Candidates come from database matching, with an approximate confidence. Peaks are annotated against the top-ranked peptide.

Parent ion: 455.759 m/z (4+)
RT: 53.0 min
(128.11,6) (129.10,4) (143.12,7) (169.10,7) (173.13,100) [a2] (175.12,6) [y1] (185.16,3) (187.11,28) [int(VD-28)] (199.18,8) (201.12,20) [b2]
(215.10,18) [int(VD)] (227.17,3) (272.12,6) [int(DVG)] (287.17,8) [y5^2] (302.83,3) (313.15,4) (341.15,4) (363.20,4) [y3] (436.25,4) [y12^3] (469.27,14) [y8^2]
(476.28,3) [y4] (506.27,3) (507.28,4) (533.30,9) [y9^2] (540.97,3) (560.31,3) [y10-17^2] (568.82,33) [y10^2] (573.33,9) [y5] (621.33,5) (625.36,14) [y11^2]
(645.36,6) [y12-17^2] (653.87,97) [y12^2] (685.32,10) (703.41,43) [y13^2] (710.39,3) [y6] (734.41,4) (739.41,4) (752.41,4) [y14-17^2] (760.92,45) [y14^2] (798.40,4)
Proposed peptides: {"SIVDVGLAQARHPLSTR": "99%"}
Calculated mass: 1819.0064 Da | Share of listed intensity explained: 85% | Bonds covered: 13 of 16 | Organism: Mus musculus | Observed mass: 1819.007 Da | Residues whose order the peaks leave open: S1-I2, A10-R11, S15-T16

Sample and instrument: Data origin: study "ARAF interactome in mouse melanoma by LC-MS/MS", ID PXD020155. The origin of the sample is Mus musculus. Experimental condition: strain: NRAS-mutated mouse melanoma cells; material: cultured melanoma cells; medium: HAM F-12 with 10% fetal bovine serum; extract: anti-ARAF immunoprecipitation, on-bead tryptic digest. Digestion enzyme: trypsin. The fragmentation method was HCD, and the measurements were made on Q Exactive HF-X.